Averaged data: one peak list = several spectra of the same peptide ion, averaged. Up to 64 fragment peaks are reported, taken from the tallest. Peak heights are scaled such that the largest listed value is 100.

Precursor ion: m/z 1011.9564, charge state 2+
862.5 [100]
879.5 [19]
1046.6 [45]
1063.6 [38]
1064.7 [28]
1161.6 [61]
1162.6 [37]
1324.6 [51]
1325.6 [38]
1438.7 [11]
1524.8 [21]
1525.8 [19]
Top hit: LAS[Phospho]FSLYDALADASEQNK - 0.80; LASFS[Phospho]LYDALADASEQNK - 0.10
Positional isomers that this scan does not fully resolve.
Assignments for the leading candidate: 862.5 is y8+ or b7+, 879.5 is b8-H3PO4+, 1046.6 is y10+, 1063.6 is b10-H3PO4+, 1064.7 is b10-H3PO4+ M+1, 1161.6 is y11+, 1162.6 is y11+ M+1, 1324.6 is y12+, 1325.6 is y12+ M+1, 1524.8 is y14+, 1525.8 is y14+ M+1

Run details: The sample derives from Plasmodium falciparum. These are CID spectra. Expect fragment mass errors of up to 0.5 m/z.